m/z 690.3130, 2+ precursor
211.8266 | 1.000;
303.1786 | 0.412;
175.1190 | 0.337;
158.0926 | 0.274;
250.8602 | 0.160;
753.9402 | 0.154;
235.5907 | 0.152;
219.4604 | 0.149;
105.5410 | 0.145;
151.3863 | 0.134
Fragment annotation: 303.1786 y3 | 175.1190 y1 | 158.0926 y1-NH3
Peptide call: RFEEQEEEAGR
Estimated confidence: uncertain, 60%
Alternatives: something unlisted (uncertain, 40%)
Observed mass: 1378.611 Da

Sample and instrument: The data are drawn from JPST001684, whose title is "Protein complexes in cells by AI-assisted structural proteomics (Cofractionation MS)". Species: Bacillus subtilis subsp. subtilis str. 168. The sample: strain: 168. For digestion, trypsin was used. Data acquired on Q Exactive.